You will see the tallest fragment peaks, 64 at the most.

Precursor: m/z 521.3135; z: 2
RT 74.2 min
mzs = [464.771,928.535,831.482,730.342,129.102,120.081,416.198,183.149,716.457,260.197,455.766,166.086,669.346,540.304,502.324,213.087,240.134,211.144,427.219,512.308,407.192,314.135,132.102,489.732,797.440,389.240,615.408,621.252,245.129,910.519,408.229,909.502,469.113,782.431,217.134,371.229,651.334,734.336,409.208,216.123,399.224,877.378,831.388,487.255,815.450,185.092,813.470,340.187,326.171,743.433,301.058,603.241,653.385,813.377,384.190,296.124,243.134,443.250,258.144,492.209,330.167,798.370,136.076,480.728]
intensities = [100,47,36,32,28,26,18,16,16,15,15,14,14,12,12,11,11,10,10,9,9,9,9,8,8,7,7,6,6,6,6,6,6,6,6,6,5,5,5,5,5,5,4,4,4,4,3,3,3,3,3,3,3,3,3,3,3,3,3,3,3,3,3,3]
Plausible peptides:
#1 LPDTILEKL: 99%
Modifications: none
Molecular formula: C48H84N10O15
Calculated monoisotopic mass: 1040.6118 Da
Bond coverage: 8 of 8
Protein match: U3 small nucleolar RNA-associated protein NOL7 (NOL7, Q9UMY1)
Organism: Homo sapiens
Order not shown by the fragments: none
Explained peaks: 132.10 is y1, 183.15 is a2, 185.09 is int PD-CO, 211.14 is b2, 213.09 is int PD, 240.13 is int EK-H2O, 243.13 is int LE, 258.14 is int EK, 260.20 is y2, 296.12 is int PDT-H2O, 314.14 is int PDT, 326.17 is b3, 330.17 is int DTI, 371.23 is y3-H2O, 389.24 is y3, 399.22 is a4, 409.21 is b4-H2O, 427.22 is b4, 443.25 is int DTIL, 455.77 is b8++, 464.77 is y8++, 502.32 is y4, 512.31 is p-H2O++, 540.30 is b5, 615.41 is y5, 653.39 is b6, 669.35 is int PDTILE, 716.46 is y6, 782.43 is b7, 813.47 is y7-H2O, 831.48 is y7, 910.52 is b8, 928.54 is y8

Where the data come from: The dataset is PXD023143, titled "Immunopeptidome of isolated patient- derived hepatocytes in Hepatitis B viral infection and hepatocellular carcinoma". Sample organism: Homo sapiens. Conditions of this sample: extract: HLA-I bound peptides (immunoprecipitation). Take into account that no protease digestion was applied to these peptides. Instrument: Orbitrap Fusion Lumos (fragmentation by HCD).